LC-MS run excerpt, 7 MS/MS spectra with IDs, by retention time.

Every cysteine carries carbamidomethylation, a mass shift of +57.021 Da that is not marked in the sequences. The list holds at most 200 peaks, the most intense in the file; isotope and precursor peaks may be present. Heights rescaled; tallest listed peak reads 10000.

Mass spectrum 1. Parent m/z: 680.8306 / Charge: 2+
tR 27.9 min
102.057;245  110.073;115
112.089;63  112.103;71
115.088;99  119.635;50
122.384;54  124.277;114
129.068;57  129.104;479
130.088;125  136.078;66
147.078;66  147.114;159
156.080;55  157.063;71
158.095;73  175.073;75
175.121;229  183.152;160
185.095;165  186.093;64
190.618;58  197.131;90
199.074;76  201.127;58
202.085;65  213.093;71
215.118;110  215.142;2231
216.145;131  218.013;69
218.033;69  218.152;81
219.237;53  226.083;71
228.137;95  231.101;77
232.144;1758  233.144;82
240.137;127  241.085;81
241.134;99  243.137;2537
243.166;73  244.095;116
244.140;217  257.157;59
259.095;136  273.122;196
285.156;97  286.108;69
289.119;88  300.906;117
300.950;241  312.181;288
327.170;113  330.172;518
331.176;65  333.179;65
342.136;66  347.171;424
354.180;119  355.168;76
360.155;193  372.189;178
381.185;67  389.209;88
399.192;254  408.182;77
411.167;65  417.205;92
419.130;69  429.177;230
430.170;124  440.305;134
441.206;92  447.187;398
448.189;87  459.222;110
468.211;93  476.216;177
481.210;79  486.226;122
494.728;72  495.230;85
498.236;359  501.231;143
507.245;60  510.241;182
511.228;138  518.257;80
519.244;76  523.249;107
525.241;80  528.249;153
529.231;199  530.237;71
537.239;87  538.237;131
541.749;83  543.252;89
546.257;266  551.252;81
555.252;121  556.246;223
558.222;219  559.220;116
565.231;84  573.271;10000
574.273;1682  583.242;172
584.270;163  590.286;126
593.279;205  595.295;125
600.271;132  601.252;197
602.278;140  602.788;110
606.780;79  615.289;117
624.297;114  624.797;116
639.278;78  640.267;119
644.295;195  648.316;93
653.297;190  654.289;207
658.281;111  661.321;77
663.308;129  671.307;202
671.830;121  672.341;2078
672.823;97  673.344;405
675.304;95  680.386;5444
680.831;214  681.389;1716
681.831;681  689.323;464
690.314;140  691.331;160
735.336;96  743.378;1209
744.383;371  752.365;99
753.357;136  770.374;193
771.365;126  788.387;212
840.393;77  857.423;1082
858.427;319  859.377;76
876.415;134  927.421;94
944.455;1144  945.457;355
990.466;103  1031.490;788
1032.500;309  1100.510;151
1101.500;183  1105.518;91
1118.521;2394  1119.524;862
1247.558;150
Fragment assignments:
  175.121 y1
  232.144 y2
  347.171 y3
  476.216 y4
  573.271 y5
  672.341 y6
  743.378 y7
  372.189 y7^2
  857.423 y8
  944.455 y9
  1031.490 y10
  1118.521 y11
  1247.558 y12
  243.137 b2
  330.172 b3
  417.205 b4
  689.323 b7
  788.387 b8
  158.095 y1-NH3
  215.118 y2-NH3
  556.246 y5-NH3
  840.393 y8-NH3
  507.245 y10-H2O^2
  1100.510 y11-H2O
  1101.500 y11-NH3
  551.252 y11-NH3^2
  399.192 b4-H2O
  486.226 b5-H2O
  600.271 b6-H2O
  601.252 b6-NH3
  671.307 b7-H2O
  770.374 b8-H2O
  771.365 b8-NH3
  215.142 a2
  389.209 a4
  661.321 a7
  671.830 p-H2O^2
  680.831 p^2
  147.078 internal SS-CO
  157.063 internal SS-H2O
  175.073 internal SS
  197.131 internal VP
  202.085 internal SN
  273.122 internal SNA
  289.119 internal SSN
  342.136 internal PED
  360.155 internal SSNA
  441.206 internal VPED
  102.057 E immonium
  112.089 R-NH3 immonium
  216.145 a2+i
  233.144 y2+i
  244.140 b2+i
  331.176 b3+i
  574.273 y5+i
  673.344 y6+i
  744.383 y7+i
  858.427 y8+i
  945.457 y9+i
  1032.500 y10+i
  1119.524 y11+i
Best match: LESSSNAVPEDGR (confidence 99%)

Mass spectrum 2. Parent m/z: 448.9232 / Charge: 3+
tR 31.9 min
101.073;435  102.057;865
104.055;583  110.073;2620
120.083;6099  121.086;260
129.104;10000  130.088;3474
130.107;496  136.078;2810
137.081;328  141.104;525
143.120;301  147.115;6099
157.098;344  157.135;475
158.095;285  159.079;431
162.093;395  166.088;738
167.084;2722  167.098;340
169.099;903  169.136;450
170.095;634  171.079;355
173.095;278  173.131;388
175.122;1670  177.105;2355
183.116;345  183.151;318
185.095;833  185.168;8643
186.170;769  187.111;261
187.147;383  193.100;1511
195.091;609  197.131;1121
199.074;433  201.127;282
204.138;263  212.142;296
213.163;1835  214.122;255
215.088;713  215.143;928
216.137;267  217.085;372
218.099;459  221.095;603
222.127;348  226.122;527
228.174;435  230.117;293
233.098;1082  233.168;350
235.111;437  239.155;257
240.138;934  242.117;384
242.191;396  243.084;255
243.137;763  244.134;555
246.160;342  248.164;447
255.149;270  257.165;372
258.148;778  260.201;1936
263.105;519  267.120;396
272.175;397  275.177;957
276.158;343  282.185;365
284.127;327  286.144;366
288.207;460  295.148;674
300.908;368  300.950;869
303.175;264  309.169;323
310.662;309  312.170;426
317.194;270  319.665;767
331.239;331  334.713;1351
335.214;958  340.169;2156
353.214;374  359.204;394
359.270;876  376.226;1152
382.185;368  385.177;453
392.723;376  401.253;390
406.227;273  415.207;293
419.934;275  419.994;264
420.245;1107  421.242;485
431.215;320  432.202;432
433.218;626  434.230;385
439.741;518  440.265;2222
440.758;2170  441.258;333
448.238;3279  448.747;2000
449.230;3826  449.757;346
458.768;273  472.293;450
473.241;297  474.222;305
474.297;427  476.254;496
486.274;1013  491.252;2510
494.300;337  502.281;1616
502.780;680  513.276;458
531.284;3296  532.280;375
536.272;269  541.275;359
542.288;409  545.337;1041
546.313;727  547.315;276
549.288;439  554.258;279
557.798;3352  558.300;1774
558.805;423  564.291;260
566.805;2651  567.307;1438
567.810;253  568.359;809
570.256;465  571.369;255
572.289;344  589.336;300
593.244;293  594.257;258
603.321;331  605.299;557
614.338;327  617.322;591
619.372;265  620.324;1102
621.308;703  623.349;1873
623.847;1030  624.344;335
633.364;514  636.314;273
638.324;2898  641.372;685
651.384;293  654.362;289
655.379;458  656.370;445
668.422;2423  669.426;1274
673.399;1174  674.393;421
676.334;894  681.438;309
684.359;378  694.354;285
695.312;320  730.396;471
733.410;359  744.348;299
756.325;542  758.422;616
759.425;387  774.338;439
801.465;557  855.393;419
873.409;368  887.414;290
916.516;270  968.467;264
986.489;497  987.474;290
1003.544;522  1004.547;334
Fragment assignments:
  147.115 y1
  260.201 y2
  359.270 y3
  474.297 y4
  545.337 y5
  673.399 y6
  401.253 y7^2
  916.516 y8
  458.768 y8^2
  1003.544 y9
  502.281 y9^2
  566.805 y10^2
  623.349 y11^2
  213.163 b2
  986.489 b9
  129.104 y1-H2O
  130.088 y1-NH3
  242.191 y2-H2O
  655.379 y6-H2O
  656.370 y6-NH3
  557.798 y10-H2O^2
  614.338 y11-H2O^2
  654.362 b6-H2O
  185.168 a2
  286.144 internal ADV
  101.073 Q immonium
  102.057 E immonium
  130.107 y1-H2O+i
  186.170 a2+i
  502.780 y9^2+i
  558.300 y10-H2O^2+i
  558.805 y10-H2O^2+2i
  567.307 y10^2+i
  567.810 y10^2+2i
  623.847 y11^2+i
  624.344 y11^2+2i
  1004.547 y9+i
Best match: VIESDKQADVLK (confidence 99%)

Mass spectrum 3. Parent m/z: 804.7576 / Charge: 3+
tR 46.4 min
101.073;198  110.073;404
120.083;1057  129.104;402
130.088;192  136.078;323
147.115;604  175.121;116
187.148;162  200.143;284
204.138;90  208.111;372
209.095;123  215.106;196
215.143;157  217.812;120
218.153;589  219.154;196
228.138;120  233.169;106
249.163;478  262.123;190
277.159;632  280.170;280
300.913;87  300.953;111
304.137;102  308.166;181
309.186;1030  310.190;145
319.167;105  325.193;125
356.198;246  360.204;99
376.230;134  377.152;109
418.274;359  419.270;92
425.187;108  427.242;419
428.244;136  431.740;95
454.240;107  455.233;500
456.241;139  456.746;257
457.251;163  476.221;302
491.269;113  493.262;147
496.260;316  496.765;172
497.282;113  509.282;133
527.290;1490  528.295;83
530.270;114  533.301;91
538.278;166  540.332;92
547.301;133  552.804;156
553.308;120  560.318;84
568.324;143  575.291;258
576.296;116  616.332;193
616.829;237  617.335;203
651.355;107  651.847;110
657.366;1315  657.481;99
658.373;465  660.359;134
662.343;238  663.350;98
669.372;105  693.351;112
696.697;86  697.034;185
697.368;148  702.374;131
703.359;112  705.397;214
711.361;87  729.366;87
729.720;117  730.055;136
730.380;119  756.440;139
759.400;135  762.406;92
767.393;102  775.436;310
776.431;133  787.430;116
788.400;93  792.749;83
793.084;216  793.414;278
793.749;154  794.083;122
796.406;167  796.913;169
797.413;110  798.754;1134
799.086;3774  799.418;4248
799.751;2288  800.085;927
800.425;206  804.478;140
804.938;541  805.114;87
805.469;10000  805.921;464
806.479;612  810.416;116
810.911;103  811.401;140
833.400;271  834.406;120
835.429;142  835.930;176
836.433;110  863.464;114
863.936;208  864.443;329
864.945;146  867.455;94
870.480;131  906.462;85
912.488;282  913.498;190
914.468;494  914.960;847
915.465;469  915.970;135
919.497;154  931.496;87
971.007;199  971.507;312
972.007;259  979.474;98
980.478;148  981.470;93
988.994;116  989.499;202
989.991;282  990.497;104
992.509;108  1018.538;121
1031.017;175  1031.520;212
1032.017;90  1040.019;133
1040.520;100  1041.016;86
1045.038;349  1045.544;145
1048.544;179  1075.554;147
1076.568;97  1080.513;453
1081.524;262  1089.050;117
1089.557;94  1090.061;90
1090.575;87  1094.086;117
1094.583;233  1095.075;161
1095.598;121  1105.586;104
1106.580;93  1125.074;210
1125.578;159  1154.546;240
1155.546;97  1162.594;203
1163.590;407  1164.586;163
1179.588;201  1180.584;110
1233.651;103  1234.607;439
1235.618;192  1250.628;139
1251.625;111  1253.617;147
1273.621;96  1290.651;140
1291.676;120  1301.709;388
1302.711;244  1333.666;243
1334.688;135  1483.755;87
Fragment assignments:
  147.115 y1
  218.153 y2
  418.274 y4
  533.301 y5
  662.343 y6
  775.436 y7
  912.488 y8
  456.746 y8^2
  1075.554 y9
  538.278 y9^2
  1162.594 y10
  1290.651 y11
  702.374 y12^2
  835.429 y14^2
  863.936 y15^2
  914.468 y16^2
  971.007 y17^2
  696.697 y18^3
  1094.086 y19^2
  729.720 y19^3
  325.193 b3
  129.104 y1-H2O
  130.088 y1-NH3
  200.143 y2-H2O
  1273.621 y11-NH3
  208.111 b2-H2O
  209.095 b2-NH3
  308.166 b3-NH3
  455.233 b4-NH3
  568.324 b5-NH3
  669.372 b6-NH3
  863.464 b8-NH3
  431.740 b8-H2O^2
  992.509 b9-NH3
  496.260 b9-H2O^2
  1105.586 b10-NH3
  552.804 b10-H2O^2
  1233.651 b11-NH3
  616.829 b11-H2O^2
  660.359 b12-H2O^2
  1483.755 b13-NH3
  810.416 b14-H2O^2
  867.455 b15-NH3^2
  931.496 b16-H2O^2
  988.994 b17-H2O^2
  989.499 b17-NH3^2
  1040.019 b18-NH3^2
  1089.050 b19-H2O^2
  1125.074 b20-NH3^2
  101.073 a1
  798.754 p-H2O^3
  799.086 p-NH3^3
  425.187 internal TGHE
  110.073 H immonium
  120.083 F immonium
  136.078 Y immonium
  219.154 y2+i
  457.251 y8^2+i
  496.765 b9-H2O^2+i
  553.308 b10-H2O^2+i
  617.335 b11-H2O^2+i
  663.350 y6+i
  697.034 y18^3+i
  697.368 y18^3+2i
  730.055 y19^3+i
  799.418 p-NH3^3+i
  799.751 p-NH3^3+2i
  800.085 p-NH3^3+3i
  810.911 b14-H2O^2+i
  835.930 y14^2+i
  836.433 y14^2+2i
  864.443 y15^2+i
  864.945 y15^2+2i
  913.498 y8+i
  971.507 y17^2+i
  972.007 y17^2+2i
  1040.520 b18-NH3^2+i
  1041.016 b18-NH3^2+2i
  1089.557 b19-H2O^2+i
  1090.061 b19-H2O^2+2i
  1094.583 y19^2+i
  1106.580 b10-NH3+i
  1125.578 b20-NH3^2+i
Best match: QPVFITGHEIQSYHLEDTVAK (confidence 99%)
Further peaks fit a co-eluting peptide: YLVADEDVTLNTTR/2 at m/z 805.41, with y1 175.121, b2 277.159, b3 376.230, y6 705.397, y8 919.497, y9 1048.544, y11 1234.607

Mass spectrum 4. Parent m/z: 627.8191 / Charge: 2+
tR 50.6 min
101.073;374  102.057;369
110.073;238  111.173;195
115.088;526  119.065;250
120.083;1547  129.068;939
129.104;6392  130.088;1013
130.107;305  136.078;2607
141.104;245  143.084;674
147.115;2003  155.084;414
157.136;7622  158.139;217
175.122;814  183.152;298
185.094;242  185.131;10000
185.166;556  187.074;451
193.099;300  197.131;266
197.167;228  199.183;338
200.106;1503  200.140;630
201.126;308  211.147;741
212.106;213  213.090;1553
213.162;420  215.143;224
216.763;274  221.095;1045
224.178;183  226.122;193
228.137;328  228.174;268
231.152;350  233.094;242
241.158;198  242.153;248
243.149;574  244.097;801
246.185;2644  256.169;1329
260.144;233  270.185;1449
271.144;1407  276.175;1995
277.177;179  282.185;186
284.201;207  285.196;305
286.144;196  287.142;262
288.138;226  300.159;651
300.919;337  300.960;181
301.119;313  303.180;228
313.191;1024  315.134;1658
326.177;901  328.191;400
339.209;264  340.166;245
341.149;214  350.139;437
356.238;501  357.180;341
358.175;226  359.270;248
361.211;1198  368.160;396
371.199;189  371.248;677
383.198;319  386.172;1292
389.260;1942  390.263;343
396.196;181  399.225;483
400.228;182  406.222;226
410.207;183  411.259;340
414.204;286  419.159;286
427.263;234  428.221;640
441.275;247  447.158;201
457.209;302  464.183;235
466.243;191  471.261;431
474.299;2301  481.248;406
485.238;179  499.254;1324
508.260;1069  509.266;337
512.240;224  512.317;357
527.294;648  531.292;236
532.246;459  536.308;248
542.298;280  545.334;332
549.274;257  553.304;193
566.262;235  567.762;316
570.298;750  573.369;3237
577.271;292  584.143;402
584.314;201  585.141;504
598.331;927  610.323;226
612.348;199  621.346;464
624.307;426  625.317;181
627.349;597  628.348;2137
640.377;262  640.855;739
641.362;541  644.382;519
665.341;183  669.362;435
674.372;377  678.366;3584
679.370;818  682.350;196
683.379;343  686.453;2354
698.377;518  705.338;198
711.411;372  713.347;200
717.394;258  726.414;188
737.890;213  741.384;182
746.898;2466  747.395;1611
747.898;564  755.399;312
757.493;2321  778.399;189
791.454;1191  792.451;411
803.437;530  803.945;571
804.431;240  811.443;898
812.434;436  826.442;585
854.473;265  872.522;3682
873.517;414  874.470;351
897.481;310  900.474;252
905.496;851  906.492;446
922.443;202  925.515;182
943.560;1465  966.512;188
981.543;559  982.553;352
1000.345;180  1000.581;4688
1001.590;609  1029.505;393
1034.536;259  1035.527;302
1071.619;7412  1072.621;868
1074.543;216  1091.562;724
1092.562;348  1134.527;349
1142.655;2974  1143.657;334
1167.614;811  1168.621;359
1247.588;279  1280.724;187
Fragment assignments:
  175.122 y1
  508.260 y4
  621.346 y5
  678.366 y6
  791.454 y7
  905.496 y8
  1034.536 y9
  1091.562 y10
  221.095 b2
  350.139 b3
  464.183 b4
  577.271 b5
  287.142 y2-NH3
  1074.543 y10-NH3
  447.158 b4-NH3
  193.099 a2
  549.274 a5
  102.057 E immonium
  120.083 F immonium
  136.078 Y immonium
  509.266 y4+i
  679.370 y6+i
  792.451 y7+i
  906.492 y8+i
  1092.562 y10+i
Best match: YGENLGLFGER (confidence 90%)
Further peaks fit a co-eluting peptide: FKLPDIGEGIHEGEIVK/3 at m/z 627.69, with y1 147.115, y2 246.185, b2 276.175, y3 359.270, b3 389.260, y5 545.334, y7 811.443, y9 981.543, y11 1167.614

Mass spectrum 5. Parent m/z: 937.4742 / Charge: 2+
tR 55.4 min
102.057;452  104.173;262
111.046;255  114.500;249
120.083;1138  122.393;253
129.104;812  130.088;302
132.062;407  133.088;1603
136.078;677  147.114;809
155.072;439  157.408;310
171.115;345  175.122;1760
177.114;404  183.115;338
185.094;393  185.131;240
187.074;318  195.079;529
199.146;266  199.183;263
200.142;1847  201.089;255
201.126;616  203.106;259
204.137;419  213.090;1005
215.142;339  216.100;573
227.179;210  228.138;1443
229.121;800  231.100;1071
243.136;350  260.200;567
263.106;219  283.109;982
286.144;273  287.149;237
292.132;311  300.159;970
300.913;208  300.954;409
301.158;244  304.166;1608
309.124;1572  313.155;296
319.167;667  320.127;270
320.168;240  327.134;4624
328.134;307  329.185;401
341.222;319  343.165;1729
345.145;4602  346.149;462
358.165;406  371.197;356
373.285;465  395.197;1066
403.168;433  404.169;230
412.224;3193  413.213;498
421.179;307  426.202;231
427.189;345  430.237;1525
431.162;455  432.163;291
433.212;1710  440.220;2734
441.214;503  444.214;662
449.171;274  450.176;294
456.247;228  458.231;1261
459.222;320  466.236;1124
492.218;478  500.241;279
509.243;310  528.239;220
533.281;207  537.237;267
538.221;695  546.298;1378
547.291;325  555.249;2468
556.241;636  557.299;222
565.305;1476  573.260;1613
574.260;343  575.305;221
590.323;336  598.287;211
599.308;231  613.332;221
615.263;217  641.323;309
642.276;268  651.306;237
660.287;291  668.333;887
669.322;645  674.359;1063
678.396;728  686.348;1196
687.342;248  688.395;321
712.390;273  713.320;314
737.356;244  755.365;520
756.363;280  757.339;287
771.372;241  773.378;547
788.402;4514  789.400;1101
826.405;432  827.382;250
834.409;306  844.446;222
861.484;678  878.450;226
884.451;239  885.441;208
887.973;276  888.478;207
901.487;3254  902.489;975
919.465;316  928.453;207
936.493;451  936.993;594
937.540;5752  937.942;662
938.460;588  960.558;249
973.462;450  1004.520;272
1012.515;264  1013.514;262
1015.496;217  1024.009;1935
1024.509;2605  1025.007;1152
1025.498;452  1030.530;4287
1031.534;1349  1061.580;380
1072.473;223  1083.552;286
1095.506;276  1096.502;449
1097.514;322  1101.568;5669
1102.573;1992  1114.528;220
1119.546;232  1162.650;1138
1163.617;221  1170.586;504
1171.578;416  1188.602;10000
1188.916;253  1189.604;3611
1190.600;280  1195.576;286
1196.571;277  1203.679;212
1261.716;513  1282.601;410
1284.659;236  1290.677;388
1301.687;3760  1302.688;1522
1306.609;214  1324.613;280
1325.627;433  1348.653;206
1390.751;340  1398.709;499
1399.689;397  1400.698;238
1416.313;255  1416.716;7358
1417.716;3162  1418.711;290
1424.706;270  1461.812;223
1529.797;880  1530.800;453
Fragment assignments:
  175.122 y1
  304.166 y2
  433.212 y3
  546.298 y4
  674.359 y5
  788.402 y6
  901.487 y7
  1030.530 y8
  1101.568 y9
  1188.602 y10
  1301.687 y11
  1416.716 y12
  1529.797 y13
  231.100 b2
  345.145 b3
  458.231 b4
  573.260 b5
  686.348 b6
  773.378 b7
  973.462 b9
  771.372 y6-NH3
  1012.515 y8-H2O
  1083.552 y9-H2O
  1170.586 y10-H2O
  1284.659 y11-NH3
  1398.709 y12-H2O
  1399.689 y12-NH3
  213.090 b2-H2O
  327.134 b3-H2O
  440.220 b4-H2O
  555.249 b5-H2O
  668.333 b6-H2O
  669.322 b6-NH3
  755.365 b7-H2O
  826.405 b8-H2O
  827.382 b8-NH3
  1424.706 b13-NH3
  102.057 a1
  203.106 a2
  430.237 a4
  183.115 internal LS-H2O
  200.142 internal NI-CO
  201.089 internal AE
  201.126 internal LS
  215.142 internal EI-CO
  216.100 internal TN
  228.138 internal NI
  229.121 internal ID
  243.136 internal EI
  329.185 internal TNI
  343.165 internal NID
  371.197 internal QLE
  444.214 internal TNID
  500.241 internal QLEE
  328.134 b3-H2O+i
  346.149 b3+i
  574.260 b5+i
  756.363 b7-H2O+i
  789.400 y6+i
  902.489 y7+i
  1013.514 y8-H2O+i
  1031.534 y8+i
  1102.573 y9+i
  1189.604 y10+i
  1190.600 y10+2i
  1302.688 y11+i
  1400.698 y12-NH3+i
  1417.716 y12+i
  1418.711 y12+2i
  1530.800 y13+i
Best match: ETNIDLSAEINQLEER (confidence 99%)
Further peaks fit a co-eluting peptide: IGELAEVTTVSALSEQVK/2 at m/z 937.52, with y1 147.114, b2 171.115, b3 300.159, y5 590.323, b6 613.332, y8 861.484, y11 1162.650, y12 1261.716

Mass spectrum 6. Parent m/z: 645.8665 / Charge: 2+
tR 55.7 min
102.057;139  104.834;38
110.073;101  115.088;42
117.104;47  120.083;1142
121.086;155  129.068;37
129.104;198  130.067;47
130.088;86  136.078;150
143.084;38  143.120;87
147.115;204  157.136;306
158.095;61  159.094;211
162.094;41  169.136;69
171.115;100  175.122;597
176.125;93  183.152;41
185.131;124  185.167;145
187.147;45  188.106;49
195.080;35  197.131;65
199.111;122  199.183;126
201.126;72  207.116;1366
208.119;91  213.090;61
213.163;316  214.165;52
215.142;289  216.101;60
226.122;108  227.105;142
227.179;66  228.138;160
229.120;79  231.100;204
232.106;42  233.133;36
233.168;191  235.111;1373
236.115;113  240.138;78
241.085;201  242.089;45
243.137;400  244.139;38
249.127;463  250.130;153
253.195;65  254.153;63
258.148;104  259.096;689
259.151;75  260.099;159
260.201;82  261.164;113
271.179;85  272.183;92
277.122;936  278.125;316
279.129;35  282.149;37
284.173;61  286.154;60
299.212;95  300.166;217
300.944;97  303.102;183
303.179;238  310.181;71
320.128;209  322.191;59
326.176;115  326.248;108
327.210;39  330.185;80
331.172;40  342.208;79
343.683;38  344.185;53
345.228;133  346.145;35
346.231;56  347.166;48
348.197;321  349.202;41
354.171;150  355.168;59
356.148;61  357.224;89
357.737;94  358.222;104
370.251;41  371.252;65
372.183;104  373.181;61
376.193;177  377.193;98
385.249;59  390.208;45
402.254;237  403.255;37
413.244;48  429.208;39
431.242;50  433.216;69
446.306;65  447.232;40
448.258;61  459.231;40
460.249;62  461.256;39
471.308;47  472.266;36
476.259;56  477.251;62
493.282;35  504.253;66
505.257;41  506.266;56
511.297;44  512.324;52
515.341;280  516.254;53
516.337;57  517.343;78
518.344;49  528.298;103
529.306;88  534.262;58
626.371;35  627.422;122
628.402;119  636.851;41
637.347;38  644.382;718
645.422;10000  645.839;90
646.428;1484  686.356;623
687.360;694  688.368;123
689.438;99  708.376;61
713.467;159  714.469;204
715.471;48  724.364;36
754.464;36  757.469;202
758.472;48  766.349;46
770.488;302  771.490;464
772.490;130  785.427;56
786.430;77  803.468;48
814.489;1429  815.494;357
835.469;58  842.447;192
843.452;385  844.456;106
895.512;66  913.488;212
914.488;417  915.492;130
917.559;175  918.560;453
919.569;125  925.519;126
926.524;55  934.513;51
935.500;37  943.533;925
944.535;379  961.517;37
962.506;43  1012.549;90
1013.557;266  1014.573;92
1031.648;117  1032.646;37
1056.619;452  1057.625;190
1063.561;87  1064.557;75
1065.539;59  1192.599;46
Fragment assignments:
  175.122 y1
  303.179 y2
  402.254 y3
  515.341 y4
  757.469 y6
  814.489 y7
  943.533 y8
  472.266 y8^2
  1056.619 y9
  235.111 b2
  348.197 b3
  534.262 b5
  158.095 y1-NH3
  286.154 y2-NH3
  626.371 y5-H2O
  925.519 y8-H2O
  330.185 b3-H2O
  459.231 b4-H2O
  516.254 b5-H2O
  207.116 a2
  506.266 a5
  342.208 internal EIV
  390.208 internal FLE
  413.244 internal LEGI
  447.232 internal FLEG
  102.057 E immonium
  120.083 F immonium
  121.086 F immonium+i
  176.125 y1+i
  208.119 a2+i
  236.115 b2+i
  349.202 b3+i
  403.255 y3+i
  758.472 y6+i
  815.494 y7+i
  926.524 y8-H2O+i
  944.535 y8+i
  1057.625 y9+i
Best match: SFLEGIEIVQR (confidence 99%)

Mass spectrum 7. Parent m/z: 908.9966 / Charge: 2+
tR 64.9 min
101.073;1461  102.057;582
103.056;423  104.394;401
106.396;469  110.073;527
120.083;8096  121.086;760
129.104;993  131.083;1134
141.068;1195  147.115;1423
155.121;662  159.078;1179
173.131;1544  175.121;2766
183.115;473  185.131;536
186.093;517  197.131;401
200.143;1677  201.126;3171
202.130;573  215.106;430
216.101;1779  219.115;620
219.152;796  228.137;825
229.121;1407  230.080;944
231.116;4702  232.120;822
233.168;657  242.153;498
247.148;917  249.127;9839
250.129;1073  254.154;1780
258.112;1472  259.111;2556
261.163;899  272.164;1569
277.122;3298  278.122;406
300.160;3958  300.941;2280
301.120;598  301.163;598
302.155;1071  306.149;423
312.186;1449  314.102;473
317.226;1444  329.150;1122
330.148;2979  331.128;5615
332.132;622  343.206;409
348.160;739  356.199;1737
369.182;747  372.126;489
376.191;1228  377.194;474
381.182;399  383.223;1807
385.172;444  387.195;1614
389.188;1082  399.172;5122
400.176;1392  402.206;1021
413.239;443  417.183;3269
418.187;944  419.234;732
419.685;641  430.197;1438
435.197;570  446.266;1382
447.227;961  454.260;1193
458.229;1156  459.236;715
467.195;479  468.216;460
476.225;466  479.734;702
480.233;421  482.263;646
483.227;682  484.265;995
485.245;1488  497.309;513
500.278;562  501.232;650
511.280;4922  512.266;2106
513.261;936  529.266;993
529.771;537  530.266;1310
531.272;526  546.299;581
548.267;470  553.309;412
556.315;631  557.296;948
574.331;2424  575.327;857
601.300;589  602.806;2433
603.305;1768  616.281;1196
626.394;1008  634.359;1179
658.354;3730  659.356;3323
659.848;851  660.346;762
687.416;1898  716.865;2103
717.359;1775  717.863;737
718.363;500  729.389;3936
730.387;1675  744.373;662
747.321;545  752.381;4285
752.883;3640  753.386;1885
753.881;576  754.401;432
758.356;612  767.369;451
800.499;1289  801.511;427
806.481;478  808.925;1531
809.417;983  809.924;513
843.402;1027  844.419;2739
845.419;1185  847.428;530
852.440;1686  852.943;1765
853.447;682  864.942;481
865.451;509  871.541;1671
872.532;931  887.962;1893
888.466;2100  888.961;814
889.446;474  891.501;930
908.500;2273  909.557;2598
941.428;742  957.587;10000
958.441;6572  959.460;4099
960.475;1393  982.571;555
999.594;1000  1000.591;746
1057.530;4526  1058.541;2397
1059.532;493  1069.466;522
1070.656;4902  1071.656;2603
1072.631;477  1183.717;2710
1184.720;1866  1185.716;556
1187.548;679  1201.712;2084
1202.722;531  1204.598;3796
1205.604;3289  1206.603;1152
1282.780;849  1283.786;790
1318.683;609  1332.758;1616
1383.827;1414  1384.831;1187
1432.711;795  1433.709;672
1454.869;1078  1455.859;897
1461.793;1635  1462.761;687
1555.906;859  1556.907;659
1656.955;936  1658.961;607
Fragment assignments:
  175.121 y1
  634.359 y6
  957.587 y9
  1201.712 y11
  1332.758 y12
  1461.793 y13
  228.137 b2
  356.199 b3
  485.245 b4
  616.281 b5
  747.321 b6
  1183.717 y11-H2O
  468.216 b4-NH3
  200.143 a2
  101.073 Q immonium
  102.057 E immonium
  1184.720 y11-H2O+i
  1185.716 y11-H2O+2i
  1202.722 y11+i
Best match: NLQEMMLPLITTTVGR (confidence 99%)

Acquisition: Sample details: material: bacterial cells; medium: meat simulation medium; time: exponential growth phase. Digestion was done with trypsin. Run on Q Exactive HF-X, fragmented with HCD.